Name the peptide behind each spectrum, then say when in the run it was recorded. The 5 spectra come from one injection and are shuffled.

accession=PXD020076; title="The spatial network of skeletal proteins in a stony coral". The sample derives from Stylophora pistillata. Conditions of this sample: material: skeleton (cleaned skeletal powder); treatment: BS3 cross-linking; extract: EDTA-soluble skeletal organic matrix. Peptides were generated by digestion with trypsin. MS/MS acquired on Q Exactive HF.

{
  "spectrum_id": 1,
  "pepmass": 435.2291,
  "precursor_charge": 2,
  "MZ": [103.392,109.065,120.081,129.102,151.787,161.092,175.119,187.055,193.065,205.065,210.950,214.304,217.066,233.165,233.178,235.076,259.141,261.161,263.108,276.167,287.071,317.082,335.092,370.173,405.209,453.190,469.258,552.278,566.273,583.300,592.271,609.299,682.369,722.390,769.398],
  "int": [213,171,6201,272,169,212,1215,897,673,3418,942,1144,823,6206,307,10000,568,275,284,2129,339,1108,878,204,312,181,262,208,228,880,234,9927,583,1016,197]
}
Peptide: FIGFQ[Deamidated]TR
Estimated probability: 99%
Runners-up: none
Ions assigned: 175.119 y1, 276.167 y2, 405.209 y3, 552.278 y4, 609.299 y5, 722.390 y6, 261.161 b2, 259.141 y2-NH3, 592.271 y5-NH3, 233.165 a2, 120.081 imm(F)
Eluted at 82.5 min

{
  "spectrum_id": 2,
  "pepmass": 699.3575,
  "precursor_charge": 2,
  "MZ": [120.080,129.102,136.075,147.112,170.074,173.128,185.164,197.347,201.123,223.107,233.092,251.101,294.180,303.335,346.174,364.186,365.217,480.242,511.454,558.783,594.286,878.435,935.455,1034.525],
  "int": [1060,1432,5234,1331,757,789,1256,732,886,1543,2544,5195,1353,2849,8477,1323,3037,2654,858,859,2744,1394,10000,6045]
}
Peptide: YSIVGGNINN[Deamidated]AFK
Estimated probability: 85%
Runners-up: YSIVGGN[Deamidated]INNAFK - 5%
Too few site-determining ions to place the modification firmly.
Ions assigned under the best match: 147.112 y1, 294.180 y2, 365.217 y3, 480.242 y4, 594.286 y5, 878.435 y8, 935.455 y9, 1034.525 y10, 251.101 b2, 364.186 b3, 129.102 y1-H2O, 233.092 b2-H2O, 346.174 b3-H2O, 223.107 a2, 173.128 internal SI-CO, 201.123 internal SI, 120.080 imm(F), 136.075 imm(Y)
Eluted at 93.9 min

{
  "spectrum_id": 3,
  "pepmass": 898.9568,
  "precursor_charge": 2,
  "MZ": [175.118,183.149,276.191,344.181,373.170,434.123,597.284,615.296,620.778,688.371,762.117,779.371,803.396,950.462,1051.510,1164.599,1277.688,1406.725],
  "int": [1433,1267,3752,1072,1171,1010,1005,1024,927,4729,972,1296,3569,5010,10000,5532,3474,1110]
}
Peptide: TSTTELLTFN[Deamidated]AGSVAQR
Estimated probability: 98%
Runners-up: none
Ions assigned: 175.118 y1, 688.371 y7, 803.396 y8, 950.462 y9, 1051.510 y10, 1164.599 y11, 1277.688 y12, 1406.725 y13, 373.170 b4-H2O, 615.296 b6-H2O, 344.181 internal TEL
Eluted at 100.6 min

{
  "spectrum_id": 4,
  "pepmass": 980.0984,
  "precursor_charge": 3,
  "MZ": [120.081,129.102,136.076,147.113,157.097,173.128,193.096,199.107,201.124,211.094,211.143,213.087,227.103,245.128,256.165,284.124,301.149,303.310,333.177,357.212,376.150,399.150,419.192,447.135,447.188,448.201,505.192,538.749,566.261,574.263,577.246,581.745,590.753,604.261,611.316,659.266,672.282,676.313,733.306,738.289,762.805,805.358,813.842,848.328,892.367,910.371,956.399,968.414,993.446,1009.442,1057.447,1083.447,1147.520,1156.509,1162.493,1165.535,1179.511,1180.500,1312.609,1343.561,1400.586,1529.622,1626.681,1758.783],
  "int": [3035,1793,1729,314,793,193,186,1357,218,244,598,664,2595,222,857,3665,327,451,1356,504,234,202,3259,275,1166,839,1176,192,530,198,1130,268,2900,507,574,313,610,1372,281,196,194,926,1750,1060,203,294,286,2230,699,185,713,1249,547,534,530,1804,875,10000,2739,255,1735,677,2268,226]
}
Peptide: GVVTDDDKYTAFPEGYPN[Deamidated]YEVEDGEK
Estimated probability: 99%
Runners-up: none
Ions assigned: 147.113 y1, 333.177 y3, 448.201 y4, 577.246 y5, 676.313 y6, 805.358 y7, 968.414 y8, 1083.447 y9, 1180.500 y10, 590.753 y10(2+), 1343.561 y11, 672.282 y11(2+), 1400.586 y12, 1529.622 y13, 1626.681 y14, 813.842 y14(2+), 157.097 b2, 256.165 b3, 357.212 b4, 993.446 b9, 1165.535 b11, 1312.609 b12, 1758.783 b16, 1162.493 y10-H2O, 581.745 y10-H2O(2+), 538.749 b10-H2O(2+), 1147.520 b11-H2O, 574.263 b11-H2O(2+), 129.102 a2, 173.128 internal VT-CO, 199.107 internal PE-CO, 201.124 internal VT, 213.087 internal PN[Deamidated], 227.103 internal PE, 245.128 internal FP, 284.124 internal PEG, 376.150 internal YPN[Deamidated], 447.135 internal TDDD, 447.188 internal PEGY, 505.192 internal PN[Deamidated]YE, 604.261 internal PN[Deamidated]YEV, 659.266 internal PEGYPN[Deamidated], 733.306 internal PN[Deamidated]YEVE, 120.081 imm(F), 136.076 imm(Y)
Eluted at 95.2 min

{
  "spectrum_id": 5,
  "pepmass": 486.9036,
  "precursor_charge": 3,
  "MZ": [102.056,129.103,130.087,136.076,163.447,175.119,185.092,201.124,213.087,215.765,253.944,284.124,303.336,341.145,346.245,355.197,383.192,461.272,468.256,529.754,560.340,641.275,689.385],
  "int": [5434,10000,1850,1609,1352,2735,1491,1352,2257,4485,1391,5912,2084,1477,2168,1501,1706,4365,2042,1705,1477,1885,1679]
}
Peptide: PDAVEEEEVDAKK
Estimated probability: 99%
Runners-up: none
Ions assigned: 346.245 y3, 461.272 y4, 560.340 y5, 689.385 y6, 213.087 b2, 284.124 b3, 383.192 b4, 641.275 b6, 129.103 y1-H2O, 130.087 y1-NH3, 529.754 y9-H2O(2+), 185.092 a2, 355.197 a4, 102.056 imm(E)
Eluted at 42.7 min